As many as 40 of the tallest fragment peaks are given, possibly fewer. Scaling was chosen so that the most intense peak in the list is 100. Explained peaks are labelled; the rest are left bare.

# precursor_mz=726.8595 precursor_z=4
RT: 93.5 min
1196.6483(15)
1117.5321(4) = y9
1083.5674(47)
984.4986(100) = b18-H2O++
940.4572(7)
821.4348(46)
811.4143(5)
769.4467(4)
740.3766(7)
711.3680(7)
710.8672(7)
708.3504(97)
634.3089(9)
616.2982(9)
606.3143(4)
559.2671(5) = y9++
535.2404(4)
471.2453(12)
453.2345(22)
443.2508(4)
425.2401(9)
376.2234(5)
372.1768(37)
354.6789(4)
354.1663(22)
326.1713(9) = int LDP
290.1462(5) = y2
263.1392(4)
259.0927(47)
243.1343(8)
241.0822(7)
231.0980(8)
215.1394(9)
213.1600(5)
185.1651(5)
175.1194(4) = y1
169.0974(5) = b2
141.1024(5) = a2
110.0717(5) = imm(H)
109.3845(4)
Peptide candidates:
1) APAVGQFWHVTDLHLDPTYHITDDR	toss-up

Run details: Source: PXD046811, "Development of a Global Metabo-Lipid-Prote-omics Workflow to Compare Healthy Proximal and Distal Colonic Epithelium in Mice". Sample organism: Mus musculus. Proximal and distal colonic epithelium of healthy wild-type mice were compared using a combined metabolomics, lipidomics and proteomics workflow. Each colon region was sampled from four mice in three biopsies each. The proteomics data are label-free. The sample: genotype: wild type; health: healthy. The proteins were cleaved with trypsin. Mass spectrometer: Q Exactive HF-X. Fragmentation method: HCD.